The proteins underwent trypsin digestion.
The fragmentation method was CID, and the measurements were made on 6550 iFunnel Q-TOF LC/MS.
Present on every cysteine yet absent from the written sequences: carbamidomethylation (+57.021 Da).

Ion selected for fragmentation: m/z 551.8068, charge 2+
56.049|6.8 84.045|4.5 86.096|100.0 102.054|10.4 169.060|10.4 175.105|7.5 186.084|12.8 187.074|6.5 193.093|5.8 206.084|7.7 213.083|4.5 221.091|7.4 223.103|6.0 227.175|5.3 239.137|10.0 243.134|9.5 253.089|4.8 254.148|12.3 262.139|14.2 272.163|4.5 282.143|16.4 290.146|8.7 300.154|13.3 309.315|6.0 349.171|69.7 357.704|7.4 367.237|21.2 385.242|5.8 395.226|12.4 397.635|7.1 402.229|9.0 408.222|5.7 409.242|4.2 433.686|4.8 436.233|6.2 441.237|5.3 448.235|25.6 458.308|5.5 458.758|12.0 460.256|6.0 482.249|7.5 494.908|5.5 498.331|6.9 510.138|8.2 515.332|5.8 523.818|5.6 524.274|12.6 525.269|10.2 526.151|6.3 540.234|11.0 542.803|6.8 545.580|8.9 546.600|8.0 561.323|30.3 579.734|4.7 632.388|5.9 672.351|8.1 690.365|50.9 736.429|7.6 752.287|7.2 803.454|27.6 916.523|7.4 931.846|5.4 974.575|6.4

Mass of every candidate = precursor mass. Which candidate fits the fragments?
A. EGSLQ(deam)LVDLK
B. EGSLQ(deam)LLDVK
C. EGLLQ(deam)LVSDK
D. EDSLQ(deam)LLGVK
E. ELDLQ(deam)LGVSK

Option C: EGLLQ(deam)LVSDK.

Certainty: very high, 99%
Identified fragments: 84.045 -> imm(E-18), 86.096 -> imm(L/I), 102.054 -> a1, 169.060 -> b2-18, 187.074 -> b2, 227.175 -> LL internal, 243.134 -> LQ(deam) internal, 262.139 -> y2, 272.163 -> a3, 282.143 -> b3-18, 300.154 -> b3, 349.171 -> y3, 395.226 -> b4-18, 402.229 -> y7^2+, 448.235 -> y4, 524.274 -> b5-18, 542.803 -> prec-18^2+, 561.323 -> y5, 672.351 -> y6-18, 690.365 -> y6, 736.429 -> b7-18, 803.454 -> y7, 916.523 -> y8